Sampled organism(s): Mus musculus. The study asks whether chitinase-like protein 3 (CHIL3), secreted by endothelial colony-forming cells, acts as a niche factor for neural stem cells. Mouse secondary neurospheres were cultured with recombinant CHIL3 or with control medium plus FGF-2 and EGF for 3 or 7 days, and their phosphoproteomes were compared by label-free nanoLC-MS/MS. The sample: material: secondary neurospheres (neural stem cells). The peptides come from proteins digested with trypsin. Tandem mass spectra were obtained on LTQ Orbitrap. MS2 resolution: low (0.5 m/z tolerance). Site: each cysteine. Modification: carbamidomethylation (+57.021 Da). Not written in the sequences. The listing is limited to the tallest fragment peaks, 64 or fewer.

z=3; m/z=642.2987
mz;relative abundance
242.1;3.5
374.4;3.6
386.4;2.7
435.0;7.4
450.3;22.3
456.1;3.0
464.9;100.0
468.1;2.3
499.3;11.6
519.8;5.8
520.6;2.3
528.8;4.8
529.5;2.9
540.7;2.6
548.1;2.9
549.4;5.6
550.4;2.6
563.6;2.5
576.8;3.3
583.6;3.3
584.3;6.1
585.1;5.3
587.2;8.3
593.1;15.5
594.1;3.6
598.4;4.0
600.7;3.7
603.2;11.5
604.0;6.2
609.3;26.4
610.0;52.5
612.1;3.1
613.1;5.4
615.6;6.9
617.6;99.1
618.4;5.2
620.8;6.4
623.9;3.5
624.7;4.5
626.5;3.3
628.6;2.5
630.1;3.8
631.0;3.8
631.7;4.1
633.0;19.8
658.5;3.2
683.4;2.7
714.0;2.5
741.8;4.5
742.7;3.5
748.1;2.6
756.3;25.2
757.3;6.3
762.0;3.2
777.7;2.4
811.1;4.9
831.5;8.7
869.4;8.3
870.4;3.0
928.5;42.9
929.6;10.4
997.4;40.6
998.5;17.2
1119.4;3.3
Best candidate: RFS(+79.97)EGVLQPPSQDQEK
Reliability: high, 90%
Molecular formula: C79H126N23O31P
Calculated monoisotopic mass: 1923.8728 Da
Intensity explained: 50%
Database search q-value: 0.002
Explained peaks: 464.9 = y8²⁺ | 610.0 = p-H3PO4³⁺ | 928.5 = y8 | 997.4 = b8 | 756.3 = b6 | 450.3 = b8-H3PO4²⁺ | 998.5 = b8 13C | 929.6 = y8 13C | 831.5 = y7 | 869.4 = b7 | 587.2 = b10-H2O²⁺ | 757.3 = b6 13C | 528.8 = y9²⁺ | 870.4 = b7 13C